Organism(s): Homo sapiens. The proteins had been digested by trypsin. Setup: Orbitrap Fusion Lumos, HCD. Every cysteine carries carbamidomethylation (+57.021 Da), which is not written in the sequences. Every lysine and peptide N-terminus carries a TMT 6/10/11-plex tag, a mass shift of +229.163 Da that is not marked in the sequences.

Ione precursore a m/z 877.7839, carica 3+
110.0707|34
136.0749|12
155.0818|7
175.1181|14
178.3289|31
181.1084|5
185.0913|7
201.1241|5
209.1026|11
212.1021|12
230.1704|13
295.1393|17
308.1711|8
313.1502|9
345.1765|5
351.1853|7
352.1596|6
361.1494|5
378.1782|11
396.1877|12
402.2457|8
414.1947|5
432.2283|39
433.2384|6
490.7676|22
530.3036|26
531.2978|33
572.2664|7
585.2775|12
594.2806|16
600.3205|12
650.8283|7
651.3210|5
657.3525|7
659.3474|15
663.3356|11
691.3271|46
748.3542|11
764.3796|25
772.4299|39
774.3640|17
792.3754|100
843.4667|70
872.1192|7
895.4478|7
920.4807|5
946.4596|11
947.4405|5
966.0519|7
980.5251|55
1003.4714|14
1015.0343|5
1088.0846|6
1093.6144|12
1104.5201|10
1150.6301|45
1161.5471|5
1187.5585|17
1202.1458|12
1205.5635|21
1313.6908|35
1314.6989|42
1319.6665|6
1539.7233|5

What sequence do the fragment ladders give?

The precursor ion at m/z 877.7839 carries charge 3+, so its neutral mass is 2630.330 Da.

Beginning at water plus a proton (19.018), read the y ions from the C-terminus:
y1 175.1181: +156.1003 = R
y? 402.2457: +227.1276 = maybe A + R, or L/I + N, or Q + V; order not shown
y? 530.3036: +128.0579 = Q
y? 659.3474: +129.0438 = E
y? 772.4299: +113.0825 = L/I
y? 843.4667: +71.0368 = A
y? 980.5251: +137.0584 = H
y? 1093.6144: +113.0893 = L/I
y? 1150.6301: +57.0157 = G
y? 1313.6908: +163.0607 = Y
Gap between the last y ion and the whole peptide (MH+): 1317.65 = a stretch of undetermined residues

b series read N-terminus first; origin at a proton (1.007):
b2 432.2283: +431.2210 = maybe A + M, or D + S, after taking off the terminal +229.16; order not shown
b3 531.2978: +99.0695 = V
b4 691.3271: +160.0293 = C(+57.02)
b5 792.3754: +101.0483 = T
b? 1003.4714: +211.0960 = maybe N + P; order not shown
b? 1104.5201: +101.0487 = T
b? 1205.5635: +101.0434 = T

Across the two ladders, b 1205.5635 to the complement of y 1313.6908: 113.09 = L/I

Sequence with mass gaps: [gap 431.2210]VCT[gap 211.0960]TTLYGLHALEQ[gap 227.1276]R. L = Leu or Ile.

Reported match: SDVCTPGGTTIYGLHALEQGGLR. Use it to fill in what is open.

(tmt)-SD accounts for the 431.2210 gap (calc. 431.222).
PGG accounts for the 211.0960 gap (calc. 211.096).
GGL accounts for the 227.1276 gap (calc. 227.127).
Peptide mass: 2630.333 Da (calculated).

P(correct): 99%
Ions assigned:
m/z 175.12: y1 +R
m/z 402.25: y4 +GGL
m/z 530.30: y5 +Q
m/z 659.35: y6 +E
m/z 772.43: y7 +L
m/z 843.47: y8 +A
m/z 980.53: y9 +H
m/z 490.77: y9 2+
m/z 1093.61: y10 +L
m/z 1150.63: y11 +G
m/z 1313.69: y12 +Y
m/z 657.35: y12 2+
m/z 920.48: y18 2+
m/z 432.23: b2 +SD
m/z 531.30: b3 +V
m/z 691.33: b4 +C
m/z 792.38: b5 +T
m/z 1003.47: b8 +PGG
m/z 1104.52: b9 +T
m/z 1205.56: b10 +T
m/z 774.36: b5-H2O
m/z 1187.56: b10-H2O
m/z 663.34: a4
m/z 764.38: a5
m/z 155.08: internal-PG
m/z 181.11: internal-HA-CO
m/z 209.10: internal-HA
m/z 212.10: internal-PGG
m/z 308.17: internal-GLH
m/z 313.15: internal-TPGG
m/z 414.19: internal-PGGTT
m/z 110.07: imm(H)
m/z 136.07: imm(Y)
m/z 230.17: cleaved tag
m/z 1314.70: y12 isotope